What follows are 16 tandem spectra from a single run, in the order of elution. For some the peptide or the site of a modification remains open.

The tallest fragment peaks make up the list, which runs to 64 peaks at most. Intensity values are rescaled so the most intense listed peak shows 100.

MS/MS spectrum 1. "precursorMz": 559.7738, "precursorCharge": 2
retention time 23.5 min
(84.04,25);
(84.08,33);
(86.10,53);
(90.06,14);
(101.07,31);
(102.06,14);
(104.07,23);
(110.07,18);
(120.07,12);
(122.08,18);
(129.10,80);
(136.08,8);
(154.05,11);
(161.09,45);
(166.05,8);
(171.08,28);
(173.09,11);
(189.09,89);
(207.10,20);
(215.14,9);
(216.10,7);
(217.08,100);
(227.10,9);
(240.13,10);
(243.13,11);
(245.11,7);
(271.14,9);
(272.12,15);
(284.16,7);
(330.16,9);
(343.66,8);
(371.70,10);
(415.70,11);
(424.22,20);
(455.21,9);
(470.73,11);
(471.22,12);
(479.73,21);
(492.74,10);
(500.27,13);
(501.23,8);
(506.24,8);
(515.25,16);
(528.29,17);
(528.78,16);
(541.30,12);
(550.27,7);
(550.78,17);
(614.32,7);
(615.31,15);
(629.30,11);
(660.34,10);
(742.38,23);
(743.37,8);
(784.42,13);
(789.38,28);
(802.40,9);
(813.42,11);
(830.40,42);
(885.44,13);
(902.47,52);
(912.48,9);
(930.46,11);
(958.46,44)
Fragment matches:
90.06: y1 +A
161.09: y2 +A
660.34: y6
789.38: y7 +E
902.47: y8 +L
217.08: b2 +SE
330.16: b3 +L
615.31: b5 +ER
830.40: b7 +SQ
415.70: b7++
958.46: b8 +Q
479.73: b8++
515.25: b9++ +A
271.14: y3-H2O
272.12: y3-NH3
885.44: y8-NH3
470.73: b8-H2O++
471.22: b8-NH3++
506.24: b9-H2O++
189.09: a2
930.46: a8
550.78: precursor-H2O++
215.14: int(EL-CO)
216.10: int(SQ)
243.13: int(EL)
84.04: immonium E-H2O
86.10: immonium L/I
101.07: immonium Q
102.06: immonium E
Proposed peptide: SELERSQQAA
Confidence in the match: high, 99%

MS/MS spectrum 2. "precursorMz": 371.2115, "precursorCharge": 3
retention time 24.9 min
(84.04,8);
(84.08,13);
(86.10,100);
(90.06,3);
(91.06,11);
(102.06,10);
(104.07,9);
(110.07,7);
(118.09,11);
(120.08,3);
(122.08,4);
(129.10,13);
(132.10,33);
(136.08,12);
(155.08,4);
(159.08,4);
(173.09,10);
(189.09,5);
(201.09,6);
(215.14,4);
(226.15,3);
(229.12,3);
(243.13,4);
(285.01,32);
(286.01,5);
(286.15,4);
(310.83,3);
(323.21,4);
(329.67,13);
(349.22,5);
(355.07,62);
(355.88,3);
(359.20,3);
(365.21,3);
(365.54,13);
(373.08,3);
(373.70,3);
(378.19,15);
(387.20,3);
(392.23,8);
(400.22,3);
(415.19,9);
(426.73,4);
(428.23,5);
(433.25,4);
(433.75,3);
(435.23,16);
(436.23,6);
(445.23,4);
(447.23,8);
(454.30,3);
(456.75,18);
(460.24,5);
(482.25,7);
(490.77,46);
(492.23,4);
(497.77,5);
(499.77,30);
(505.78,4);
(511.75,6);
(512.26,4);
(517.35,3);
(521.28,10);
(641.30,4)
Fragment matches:
132.10: y1 +L
454.30: y4 +PPK
349.22: y6++ +SR
286.15: b2 +RE
415.19: b3 +E
329.67: b5++ +SR
378.19: b6++ +P
490.77: b8++ +PK
641.30: b5-NH3
482.25: b8-NH3++
387.20: a3
365.21: precursor-H2O+++
365.54: precursor-NH3+++
323.21: int(PPK)
84.04: immonium E-H2O
84.08: immonium K-NH3
86.10: immonium L/I
102.06: immonium E
Proposed peptide: REESRPPKL
Confidence in the match: high, 99%

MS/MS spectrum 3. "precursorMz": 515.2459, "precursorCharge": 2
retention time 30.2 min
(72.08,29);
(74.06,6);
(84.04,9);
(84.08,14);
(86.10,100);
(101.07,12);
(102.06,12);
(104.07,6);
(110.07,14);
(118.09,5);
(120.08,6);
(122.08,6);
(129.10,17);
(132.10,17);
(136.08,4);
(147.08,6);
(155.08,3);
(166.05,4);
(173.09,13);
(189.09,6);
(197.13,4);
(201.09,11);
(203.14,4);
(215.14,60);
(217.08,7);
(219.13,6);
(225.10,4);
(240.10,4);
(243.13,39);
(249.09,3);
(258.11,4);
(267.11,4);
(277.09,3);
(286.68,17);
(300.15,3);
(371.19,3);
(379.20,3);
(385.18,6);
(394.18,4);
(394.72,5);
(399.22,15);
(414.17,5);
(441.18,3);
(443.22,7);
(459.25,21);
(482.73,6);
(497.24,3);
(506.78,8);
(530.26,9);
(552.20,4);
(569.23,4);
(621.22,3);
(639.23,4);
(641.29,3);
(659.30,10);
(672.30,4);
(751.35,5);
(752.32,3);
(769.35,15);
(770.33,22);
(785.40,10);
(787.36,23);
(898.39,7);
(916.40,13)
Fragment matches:
132.10: y1 +L
219.13: y2 +S
443.22: y4 +HS
530.26: y5 +S
659.30: y6 +E
787.36: y7 +Q
394.18: y7++
916.40: y8 +E
243.13: b2 +LE
371.19: b3 +Q
898.39: b8
641.29: y6-H2O
769.35: y7-H2O
770.33: y7-NH3
385.18: y7-H2O++
215.14: a2
189.09: int(ES-CO)
217.08: int(ES)
225.10: int(SH)
240.10: int(EQ-H2O)
258.11: int(EQ)
84.04: immonium E-H2O
86.10: immonium L/I
101.07: immonium Q
102.06: immonium E
110.07: immonium H
Proposed peptide: LEQESHSSL
Confidence in the match: high, 99%

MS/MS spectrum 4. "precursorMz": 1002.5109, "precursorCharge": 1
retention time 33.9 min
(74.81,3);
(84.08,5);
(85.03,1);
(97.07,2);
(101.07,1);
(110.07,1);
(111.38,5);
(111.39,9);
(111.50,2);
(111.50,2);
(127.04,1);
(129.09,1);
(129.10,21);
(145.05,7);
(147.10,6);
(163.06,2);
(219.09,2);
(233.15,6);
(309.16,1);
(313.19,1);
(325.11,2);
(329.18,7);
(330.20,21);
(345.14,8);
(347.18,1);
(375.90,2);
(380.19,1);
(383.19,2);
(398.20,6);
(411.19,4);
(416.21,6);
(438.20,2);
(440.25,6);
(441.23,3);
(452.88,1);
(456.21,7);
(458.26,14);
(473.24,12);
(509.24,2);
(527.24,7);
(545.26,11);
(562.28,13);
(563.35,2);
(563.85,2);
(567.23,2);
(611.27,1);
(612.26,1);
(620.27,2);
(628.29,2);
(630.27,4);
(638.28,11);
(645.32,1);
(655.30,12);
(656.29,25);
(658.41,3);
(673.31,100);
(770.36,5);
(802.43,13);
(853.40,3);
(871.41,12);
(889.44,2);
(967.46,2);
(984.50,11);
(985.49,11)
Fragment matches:
233.15: y2 +TL
330.20: y3 +P
458.26: y4 +Q
802.43: y7 +KSE
329.18: b3 +AEK
416.21: b4 +S
545.26: b5 +E
673.31: b6 +Q
770.36: b7 +P
871.41: b8 +T
440.25: y4-H2O
441.23: y4-NH3
398.20: b4-H2O
527.24: b5-H2O
655.30: b6-H2O
656.29: b6-NH3
853.40: b8-H2O
645.32: a6
984.50: precursor-H2O
985.49: precursor-NH3
345.14: int(SEQ)
456.21: int(EQPT)
473.24: int(KSEQ)
84.08: immonium K-NH3
101.07: immonium Q
Proposed peptide: AEKSEQPTL
Confidence in the match: high, 99%

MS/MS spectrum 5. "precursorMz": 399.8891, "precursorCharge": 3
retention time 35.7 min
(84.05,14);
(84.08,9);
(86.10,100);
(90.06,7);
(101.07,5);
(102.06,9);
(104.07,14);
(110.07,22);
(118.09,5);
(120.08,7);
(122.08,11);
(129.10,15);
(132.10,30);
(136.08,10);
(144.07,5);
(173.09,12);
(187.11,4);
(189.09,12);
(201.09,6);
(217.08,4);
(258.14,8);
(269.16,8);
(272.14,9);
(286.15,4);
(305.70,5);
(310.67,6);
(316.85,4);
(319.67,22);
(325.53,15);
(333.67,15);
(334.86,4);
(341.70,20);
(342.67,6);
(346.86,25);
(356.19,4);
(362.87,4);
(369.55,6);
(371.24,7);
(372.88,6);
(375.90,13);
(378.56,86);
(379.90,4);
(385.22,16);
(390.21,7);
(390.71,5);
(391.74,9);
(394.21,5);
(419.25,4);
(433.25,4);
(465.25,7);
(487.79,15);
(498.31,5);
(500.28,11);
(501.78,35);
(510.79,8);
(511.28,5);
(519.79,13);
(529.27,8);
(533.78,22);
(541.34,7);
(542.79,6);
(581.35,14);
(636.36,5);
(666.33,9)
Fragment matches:
132.10: y1 +L
269.16: y2 +H
272.14: b2 +RD
385.22: b3 +I
498.31: b4 +I
391.74: b6++ +QR
465.25: b7++ +M(+15.99)
533.78: b8++ +H
636.36: y5-CH4SO
378.56: precursor-CH4SO+++
394.21: precursor-NH3+++
84.05: immonium Q-NH3
86.10: immonium L/I
101.07: immonium Q
110.07: immonium H
Proposed peptide: RDIIQRM(+15.99)HL
Confidence in the match: high, 99%

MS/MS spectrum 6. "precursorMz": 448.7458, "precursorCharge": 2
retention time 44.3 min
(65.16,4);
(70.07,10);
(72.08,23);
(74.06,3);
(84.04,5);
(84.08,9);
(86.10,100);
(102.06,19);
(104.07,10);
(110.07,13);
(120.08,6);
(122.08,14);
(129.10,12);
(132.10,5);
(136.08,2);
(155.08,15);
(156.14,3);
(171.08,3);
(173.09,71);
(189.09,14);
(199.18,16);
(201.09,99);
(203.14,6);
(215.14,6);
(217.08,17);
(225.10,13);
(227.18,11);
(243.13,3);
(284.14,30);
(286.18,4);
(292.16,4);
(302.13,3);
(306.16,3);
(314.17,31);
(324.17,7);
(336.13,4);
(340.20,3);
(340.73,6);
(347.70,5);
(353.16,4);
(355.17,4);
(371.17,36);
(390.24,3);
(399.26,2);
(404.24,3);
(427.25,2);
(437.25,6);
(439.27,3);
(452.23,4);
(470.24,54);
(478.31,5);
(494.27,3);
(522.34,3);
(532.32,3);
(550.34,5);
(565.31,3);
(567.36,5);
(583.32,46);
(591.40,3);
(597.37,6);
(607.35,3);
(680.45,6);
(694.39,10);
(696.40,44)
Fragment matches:
284.14: y3 +HGA
371.17: y4 +S
470.24: y5 +V
583.32: y6 +L
292.16: y6++
696.40: y7 +L
201.09: b2 +AE
314.17: b3 +L
427.25: b4 +L
353.16: y4-H2O
452.23: y5-H2O
565.31: y6-H2O
173.09: a2
286.18: a3
399.26: a4
199.18: int(LL-CO)
215.14: int(EL-CO)
225.10: int(SH)
227.18: int(LL)
243.13: int(EL)
306.16: int(VSH-H2O)
324.17: int(VSH)
437.25: int(LVSH)
72.08: immonium V
84.04: immonium E-H2O
86.10: immonium L/I
102.06: immonium E
110.07: immonium H
Proposed peptide: AELLVSHGA
Confidence in the match: high, 99%
Further peaks fit a co-eluting peptide: SELKVHLA [z=2] - y2 203.14, b2 217.08, y3 340.20, y4 439.27, y5 567.36, y6 680.45, b6 694.39

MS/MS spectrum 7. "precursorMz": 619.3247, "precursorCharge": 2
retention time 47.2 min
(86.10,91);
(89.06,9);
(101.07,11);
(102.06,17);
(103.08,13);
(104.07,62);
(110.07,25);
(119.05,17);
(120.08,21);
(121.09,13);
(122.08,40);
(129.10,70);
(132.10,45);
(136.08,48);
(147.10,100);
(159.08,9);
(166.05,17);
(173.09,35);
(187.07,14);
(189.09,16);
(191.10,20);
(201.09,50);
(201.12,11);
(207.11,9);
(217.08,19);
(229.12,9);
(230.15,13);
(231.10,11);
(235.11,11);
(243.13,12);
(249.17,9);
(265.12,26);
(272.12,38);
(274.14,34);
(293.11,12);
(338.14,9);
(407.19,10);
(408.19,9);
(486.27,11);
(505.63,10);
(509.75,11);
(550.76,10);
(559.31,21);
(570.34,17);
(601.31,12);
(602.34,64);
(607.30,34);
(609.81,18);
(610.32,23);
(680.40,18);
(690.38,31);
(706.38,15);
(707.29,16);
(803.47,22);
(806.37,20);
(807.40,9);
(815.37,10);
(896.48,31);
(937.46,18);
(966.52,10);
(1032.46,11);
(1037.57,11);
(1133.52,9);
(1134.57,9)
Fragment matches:
690.38: y7
803.47: y8 +L
966.52: y9 +Y
1037.57: y10 +A
201.09: b2 +AE
272.12: b3 +A
187.07: y2-NH3
173.09: a2
610.32: precursor-H2O++
86.10: immonium L/I
102.06: immonium E
136.08: immonium Y
Proposed peptide: AEAYLGKTVTNA
Confidence in the match: fairly high, 90%

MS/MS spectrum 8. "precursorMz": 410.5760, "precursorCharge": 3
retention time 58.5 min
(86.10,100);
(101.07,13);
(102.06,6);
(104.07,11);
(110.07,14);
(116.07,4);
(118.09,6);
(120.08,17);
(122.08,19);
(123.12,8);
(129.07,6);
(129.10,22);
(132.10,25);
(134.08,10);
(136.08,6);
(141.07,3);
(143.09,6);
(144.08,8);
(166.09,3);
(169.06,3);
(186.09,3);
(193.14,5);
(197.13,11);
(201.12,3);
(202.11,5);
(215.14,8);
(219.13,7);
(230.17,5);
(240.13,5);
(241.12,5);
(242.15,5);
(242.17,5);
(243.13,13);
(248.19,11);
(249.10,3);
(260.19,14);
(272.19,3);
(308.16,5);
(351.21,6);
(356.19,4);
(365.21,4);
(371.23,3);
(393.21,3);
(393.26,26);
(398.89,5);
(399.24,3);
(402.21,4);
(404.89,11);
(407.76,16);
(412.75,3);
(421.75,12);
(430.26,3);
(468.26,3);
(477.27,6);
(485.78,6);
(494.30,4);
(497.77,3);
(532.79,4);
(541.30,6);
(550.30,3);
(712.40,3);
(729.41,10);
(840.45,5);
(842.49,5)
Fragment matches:
132.10: y1 +L
729.41: b6
365.21: b6++
842.49: b7 +I
421.75: b7++
485.78: b8++ +Q
242.15: y2-H2O
243.13: y2-NH3
240.13: b2-H2O
241.12: b2-NH3
712.40: b6-NH3
412.75: b7-H2O++
477.27: b8-NH3++
541.30: b9-NH3++
404.89: precursor-NH3+++
86.10: immonium L/I
101.07: immonium Q
102.06: immonium E
Proposed peptide: KEKETLIQQL
Confidence in the match: fairly high, 90%

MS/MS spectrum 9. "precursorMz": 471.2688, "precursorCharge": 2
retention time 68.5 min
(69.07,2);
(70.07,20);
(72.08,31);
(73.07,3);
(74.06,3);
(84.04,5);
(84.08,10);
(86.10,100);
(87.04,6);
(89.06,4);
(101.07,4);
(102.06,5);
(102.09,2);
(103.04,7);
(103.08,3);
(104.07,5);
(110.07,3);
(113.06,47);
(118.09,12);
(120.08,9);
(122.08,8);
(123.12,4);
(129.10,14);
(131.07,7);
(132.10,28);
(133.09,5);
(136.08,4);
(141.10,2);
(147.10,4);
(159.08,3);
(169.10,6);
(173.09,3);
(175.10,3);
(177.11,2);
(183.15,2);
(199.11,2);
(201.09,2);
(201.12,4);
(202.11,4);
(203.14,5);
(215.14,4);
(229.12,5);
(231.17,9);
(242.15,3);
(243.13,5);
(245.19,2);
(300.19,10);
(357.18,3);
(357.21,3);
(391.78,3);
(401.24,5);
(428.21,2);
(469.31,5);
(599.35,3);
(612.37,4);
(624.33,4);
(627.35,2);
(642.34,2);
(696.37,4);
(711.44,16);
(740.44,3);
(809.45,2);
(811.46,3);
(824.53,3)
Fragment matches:
132.10: y1 +L
203.14: y2 +A
300.19: y3 +P
401.24: y4 +T
229.12: b2 +VE
357.18: b3 +Q
642.34: b6 +ALT
624.33: b6-H2O
201.12: a2
141.10: int(PA-CO)
169.10: int(PA)
199.11: int(TP)
215.14: int(LT)
70.07: immonium P
72.08: immonium V
74.06: immonium T
84.04: immonium E-H2O
86.10: immonium L/I
101.07: immonium Q
102.06: immonium E
Proposed peptide: VEQALTPAL
Confidence in the match: high, 99%

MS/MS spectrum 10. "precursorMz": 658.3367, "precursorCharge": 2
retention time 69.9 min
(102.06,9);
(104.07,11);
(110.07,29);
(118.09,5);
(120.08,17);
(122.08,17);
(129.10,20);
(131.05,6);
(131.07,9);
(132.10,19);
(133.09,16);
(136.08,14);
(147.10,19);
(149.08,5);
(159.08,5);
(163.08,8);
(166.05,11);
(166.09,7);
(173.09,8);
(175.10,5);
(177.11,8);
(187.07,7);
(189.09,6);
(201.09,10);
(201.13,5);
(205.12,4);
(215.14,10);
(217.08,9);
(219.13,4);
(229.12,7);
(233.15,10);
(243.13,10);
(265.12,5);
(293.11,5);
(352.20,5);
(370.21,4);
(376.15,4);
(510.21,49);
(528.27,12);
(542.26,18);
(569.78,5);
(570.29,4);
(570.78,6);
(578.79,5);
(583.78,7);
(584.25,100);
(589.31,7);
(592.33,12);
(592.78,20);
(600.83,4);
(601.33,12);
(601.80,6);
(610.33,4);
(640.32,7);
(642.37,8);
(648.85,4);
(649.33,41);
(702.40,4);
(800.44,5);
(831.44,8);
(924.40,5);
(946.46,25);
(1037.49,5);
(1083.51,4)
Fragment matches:
132.10: y1 +L
233.15: y2 +T
370.21: y3 +H
589.31: b5
702.40: b6 +L
831.44: b7 +E
946.46: b8 +D
542.26: b9++ +H
592.78: b10++ +T
215.14: y2-H2O
352.20: y3-H2O
583.78: b10-H2O++
649.33: precursor-H2O++
102.06: immonium E
110.07: immonium H
120.08: immonium F
Proposed peptide: RDFAVLEDHTL
Confidence in the match: high, 99%

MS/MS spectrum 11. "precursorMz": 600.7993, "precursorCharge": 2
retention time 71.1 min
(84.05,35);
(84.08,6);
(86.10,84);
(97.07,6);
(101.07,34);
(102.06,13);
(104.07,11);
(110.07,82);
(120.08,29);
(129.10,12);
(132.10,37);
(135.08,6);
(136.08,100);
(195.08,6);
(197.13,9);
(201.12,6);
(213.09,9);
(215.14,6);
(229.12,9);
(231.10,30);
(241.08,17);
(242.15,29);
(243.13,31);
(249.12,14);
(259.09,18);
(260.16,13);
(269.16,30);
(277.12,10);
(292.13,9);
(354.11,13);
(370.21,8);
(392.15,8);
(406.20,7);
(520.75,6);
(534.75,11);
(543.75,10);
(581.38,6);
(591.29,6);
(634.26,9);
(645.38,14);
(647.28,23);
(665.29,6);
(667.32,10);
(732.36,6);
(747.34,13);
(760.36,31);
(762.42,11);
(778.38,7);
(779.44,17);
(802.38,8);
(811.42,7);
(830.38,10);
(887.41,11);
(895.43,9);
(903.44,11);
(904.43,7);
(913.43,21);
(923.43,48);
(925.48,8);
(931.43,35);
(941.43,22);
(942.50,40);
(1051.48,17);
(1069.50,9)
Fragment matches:
132.10: y1 +L
260.16: y2 +Q
779.44: y6
942.50: y7 +Y
259.09: b2 +EE
665.29: b5 +YSR
778.38: b6 +L
941.43: b7 +Y
1069.50: b8 +Q
242.15: y2-H2O
243.13: y2-NH3
406.20: y3-NH3
762.42: y6-NH3
925.48: y7-NH3
241.08: b2-H2O
647.28: b5-H2O
760.36: b6-H2O
923.43: b7-H2O
1051.48: b8-H2O
102.06: a1
231.10: a2
292.13: int(YQ)
84.05: immonium E-H2O
86.10: immonium L/I
101.07: immonium Q
136.08: immonium Y
Proposed peptide: EEYSRLYQL
Confidence in the match: high, 99%

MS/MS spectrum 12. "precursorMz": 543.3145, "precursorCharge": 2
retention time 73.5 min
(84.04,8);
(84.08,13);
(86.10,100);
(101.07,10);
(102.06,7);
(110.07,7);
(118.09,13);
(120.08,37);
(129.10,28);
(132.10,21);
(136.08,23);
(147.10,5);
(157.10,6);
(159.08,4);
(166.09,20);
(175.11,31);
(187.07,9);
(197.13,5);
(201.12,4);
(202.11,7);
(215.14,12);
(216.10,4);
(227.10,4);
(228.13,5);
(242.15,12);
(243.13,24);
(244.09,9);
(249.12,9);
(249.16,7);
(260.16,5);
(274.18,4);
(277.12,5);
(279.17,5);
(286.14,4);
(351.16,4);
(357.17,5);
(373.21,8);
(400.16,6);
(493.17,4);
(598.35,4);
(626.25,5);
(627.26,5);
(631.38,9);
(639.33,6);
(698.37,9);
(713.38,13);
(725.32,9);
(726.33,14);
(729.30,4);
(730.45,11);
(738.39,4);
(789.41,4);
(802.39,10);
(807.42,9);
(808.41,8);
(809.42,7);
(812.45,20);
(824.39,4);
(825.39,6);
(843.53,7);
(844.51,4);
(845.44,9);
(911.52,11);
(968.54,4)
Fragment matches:
118.09: y1 +V
175.11: y2 +G
274.18: y3 +V
598.35: b5
713.38: b6 +D
812.45: b7 +V
911.52: b8 +V
968.54: b9 +G
157.10: y2-H2O
698.37: y7-NH3
84.04: immonium E-H2O
84.08: immonium K-NH3
86.10: immonium L/I
102.06: immonium E
Proposed peptide: KELNIDVVGV
Confidence in the match: high, 99%

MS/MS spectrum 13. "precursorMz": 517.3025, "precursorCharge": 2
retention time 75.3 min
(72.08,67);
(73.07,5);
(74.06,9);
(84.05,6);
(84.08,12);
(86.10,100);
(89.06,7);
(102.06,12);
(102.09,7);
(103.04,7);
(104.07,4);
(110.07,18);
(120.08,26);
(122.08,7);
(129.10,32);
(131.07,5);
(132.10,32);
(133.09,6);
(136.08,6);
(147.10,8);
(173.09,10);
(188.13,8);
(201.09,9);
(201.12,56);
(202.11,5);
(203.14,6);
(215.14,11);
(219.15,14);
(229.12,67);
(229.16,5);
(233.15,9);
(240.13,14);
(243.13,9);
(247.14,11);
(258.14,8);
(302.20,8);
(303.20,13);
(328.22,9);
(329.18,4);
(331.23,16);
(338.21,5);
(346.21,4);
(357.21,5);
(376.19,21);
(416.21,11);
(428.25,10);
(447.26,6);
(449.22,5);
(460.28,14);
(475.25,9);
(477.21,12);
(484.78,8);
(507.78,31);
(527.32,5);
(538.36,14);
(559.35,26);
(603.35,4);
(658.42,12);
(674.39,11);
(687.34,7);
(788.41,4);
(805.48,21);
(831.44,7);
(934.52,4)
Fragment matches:
132.10: y1 +L
203.14: y2 +A
331.23: y3 +K
460.28: y4 +E
559.35: y5 +V
658.42: y6 +V
805.48: y7 +F
934.52: y8 +E
229.12: b2 +VE
376.19: b3 +F
475.25: b4 +V
201.12: a2
447.26: a4
219.15: int(FV-CO)
240.13: int(EK-H2O)
247.14: int(FV)
258.14: int(EK)
329.18: int(EKA)
346.21: int(FVV)
357.21: int(VEK)
428.25: int(VEKA)
72.08: immonium V
84.05: immonium E-H2O
84.08: immonium K-NH3
86.10: immonium L/I
102.06: immonium E
120.08: immonium F
Proposed peptide: VEFVVEKAL
Confidence in the match: high, 99%

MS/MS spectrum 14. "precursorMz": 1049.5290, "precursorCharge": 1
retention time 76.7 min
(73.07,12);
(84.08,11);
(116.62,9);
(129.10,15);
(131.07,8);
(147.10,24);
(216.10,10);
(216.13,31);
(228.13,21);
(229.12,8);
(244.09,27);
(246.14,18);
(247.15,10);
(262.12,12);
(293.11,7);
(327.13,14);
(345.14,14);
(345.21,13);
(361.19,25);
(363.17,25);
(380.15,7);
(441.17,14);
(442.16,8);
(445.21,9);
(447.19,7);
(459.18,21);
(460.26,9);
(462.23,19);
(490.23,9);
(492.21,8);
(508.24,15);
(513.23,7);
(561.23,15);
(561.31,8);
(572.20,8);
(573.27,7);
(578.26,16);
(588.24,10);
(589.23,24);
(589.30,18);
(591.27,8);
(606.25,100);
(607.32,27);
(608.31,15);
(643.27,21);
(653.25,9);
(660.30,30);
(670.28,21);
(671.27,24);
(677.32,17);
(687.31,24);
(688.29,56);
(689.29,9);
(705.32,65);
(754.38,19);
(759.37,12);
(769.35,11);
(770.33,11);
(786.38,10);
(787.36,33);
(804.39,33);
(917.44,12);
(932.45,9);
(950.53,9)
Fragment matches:
246.14: y2 +QV
345.21: y3 +V
244.09: b2 +NE
345.14: b3 +T
459.18: b4 +N
606.25: b5 +F
705.32: b6 +V
804.39: b7 +V
932.45: b8 +Q
228.13: y2-H2O
441.17: b4-H2O
442.16: b4-NH3
588.24: b5-H2O
589.23: b5-NH3
687.31: b6-H2O
688.29: b6-NH3
786.38: b7-H2O
787.36: b7-NH3
216.10: a2
578.26: a5
677.32: a6
247.15: int(FV)
262.12: int(NF)
361.19: int(NFV)
363.17: int(TNF)
460.26: int(NFVV)
492.21: int(ETNF)
Proposed peptide: NETNFVVQV
Confidence in the match: high, 99%

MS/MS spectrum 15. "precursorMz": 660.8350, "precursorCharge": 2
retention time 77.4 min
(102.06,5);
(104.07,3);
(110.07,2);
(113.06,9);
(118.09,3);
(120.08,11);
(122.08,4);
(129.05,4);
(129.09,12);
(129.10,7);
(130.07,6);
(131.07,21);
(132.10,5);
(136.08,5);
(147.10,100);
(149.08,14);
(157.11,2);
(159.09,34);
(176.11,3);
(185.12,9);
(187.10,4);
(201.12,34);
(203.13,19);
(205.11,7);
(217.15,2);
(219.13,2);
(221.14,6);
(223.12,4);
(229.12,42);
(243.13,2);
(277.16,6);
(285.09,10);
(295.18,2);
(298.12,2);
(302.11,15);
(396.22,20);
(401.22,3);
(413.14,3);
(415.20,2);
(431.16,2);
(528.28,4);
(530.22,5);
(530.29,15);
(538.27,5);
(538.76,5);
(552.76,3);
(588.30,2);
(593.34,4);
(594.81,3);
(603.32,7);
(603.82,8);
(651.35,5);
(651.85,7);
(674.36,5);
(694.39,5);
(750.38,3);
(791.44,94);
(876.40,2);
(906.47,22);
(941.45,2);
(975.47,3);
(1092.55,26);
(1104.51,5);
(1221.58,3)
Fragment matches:
118.09: y1 +V
217.15: y2 +V
593.34: y5 +GRY
694.39: y6 +T
791.44: y7 +P
396.22: y7++
906.47: y8 +D
1092.55: y9 +W
1221.58: y10 +E
229.12: b2 +VE
415.20: b3 +W
530.22: b4 +D
941.45: b8
1104.51: b9 +Y
552.76: b9++
538.27: y9-NH3++
201.12: a2
302.11: int(WD)
413.14: int(EWD-H2O)
431.16: int(EWD)
674.36: int(PTGRYV)
102.06: immonium E
136.08: immonium Y
159.09: immonium W
Proposed peptide: VEWDPTGRYVV
Confidence in the match: high, 99%

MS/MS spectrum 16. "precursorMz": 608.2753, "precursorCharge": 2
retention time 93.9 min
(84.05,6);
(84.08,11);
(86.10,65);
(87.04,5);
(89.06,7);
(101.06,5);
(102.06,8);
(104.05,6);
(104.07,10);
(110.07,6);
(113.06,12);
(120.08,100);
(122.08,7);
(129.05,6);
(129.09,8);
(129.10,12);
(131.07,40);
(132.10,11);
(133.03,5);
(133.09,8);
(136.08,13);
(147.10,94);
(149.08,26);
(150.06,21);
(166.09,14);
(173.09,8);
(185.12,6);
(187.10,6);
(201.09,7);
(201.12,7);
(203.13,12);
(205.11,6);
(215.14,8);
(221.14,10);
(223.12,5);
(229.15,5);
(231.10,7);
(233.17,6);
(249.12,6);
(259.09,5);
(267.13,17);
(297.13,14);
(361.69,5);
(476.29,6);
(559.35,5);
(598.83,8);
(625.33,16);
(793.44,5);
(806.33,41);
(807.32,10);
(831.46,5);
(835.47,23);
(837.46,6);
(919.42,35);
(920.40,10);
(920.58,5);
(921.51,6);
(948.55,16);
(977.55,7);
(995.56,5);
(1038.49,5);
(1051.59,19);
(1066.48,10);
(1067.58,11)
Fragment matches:
150.06: y1 +M
297.13: y2 +F
806.33: b6
919.42: b7 +L
1066.48: b8 +F
1038.49: a8
84.05: immonium E-H2O
86.10: immonium L/I
102.06: immonium E
104.05: immonium M
120.08: immonium F
Proposed peptide: REEEFDLFM
Confidence in the match: medium, 80%

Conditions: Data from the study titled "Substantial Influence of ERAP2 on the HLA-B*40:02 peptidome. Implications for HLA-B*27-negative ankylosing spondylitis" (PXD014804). Organism(s): Homo sapiens. Conditions of this sample: strain: HMy2.C1R transfected with HLA-B*40:02; material: B lymphoblastoid cells; extract: HLA class I-bound peptides (W6/32 immunoaffinity, acid elution). Digestion enzyme: none used. Spectra were acquired by HCD fragmentation; the instrument was Q Exactive.